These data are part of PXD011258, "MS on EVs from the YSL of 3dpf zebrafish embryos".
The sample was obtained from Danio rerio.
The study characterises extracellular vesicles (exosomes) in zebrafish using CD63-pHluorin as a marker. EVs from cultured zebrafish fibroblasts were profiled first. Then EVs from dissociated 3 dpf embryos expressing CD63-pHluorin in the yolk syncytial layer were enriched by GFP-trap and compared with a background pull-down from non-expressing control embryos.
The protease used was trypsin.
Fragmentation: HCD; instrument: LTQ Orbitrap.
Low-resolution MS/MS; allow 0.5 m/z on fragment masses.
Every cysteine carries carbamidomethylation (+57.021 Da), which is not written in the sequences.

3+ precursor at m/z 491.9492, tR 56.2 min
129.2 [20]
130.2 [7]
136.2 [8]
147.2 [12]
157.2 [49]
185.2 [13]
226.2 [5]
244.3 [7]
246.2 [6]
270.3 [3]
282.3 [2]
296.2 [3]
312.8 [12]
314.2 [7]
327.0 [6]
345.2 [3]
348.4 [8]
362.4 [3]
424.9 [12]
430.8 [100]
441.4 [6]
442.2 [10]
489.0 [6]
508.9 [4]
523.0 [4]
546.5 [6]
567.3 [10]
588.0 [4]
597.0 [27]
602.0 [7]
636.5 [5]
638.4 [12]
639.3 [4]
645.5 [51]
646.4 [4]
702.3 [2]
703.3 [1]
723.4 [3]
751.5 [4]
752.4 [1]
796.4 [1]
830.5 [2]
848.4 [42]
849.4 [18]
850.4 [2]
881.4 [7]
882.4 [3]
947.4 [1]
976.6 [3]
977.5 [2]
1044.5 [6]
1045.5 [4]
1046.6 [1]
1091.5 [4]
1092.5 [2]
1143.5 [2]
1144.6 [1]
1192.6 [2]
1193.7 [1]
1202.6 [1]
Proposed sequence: ALPTDKPLASAYVK (0.99)
Theoretical neutral mass: 1472.8239 Da | Bond coverage: 9 of 13 | Neutral mass: 1472.826 Da | Order taken from the database: A1-L2, D5-K6, S10-Y12
Matched peaks:
mz,ion
129.2,y1-H2O
136.2,Imm-Y
147.2,y1
157.2,a2
185.2,b2
246.2,y2
282.3,b3
362.4,b7^2
424.9,y8^2
430.8,y12^3
546.5,y10^2
567.3,y5
588.0,y11-H2O^2
597.0,y11^2
636.5,y12-H2O^2
638.4,y6
639.3,y6 M+1
645.5,y12^2
723.4,b7
751.5,y7
752.4,y7 M+1
848.4,y8
849.4,y8 M+1
1091.5,y10
1092.5,y10 M+1
1192.6,y11
1193.7,y11 M+1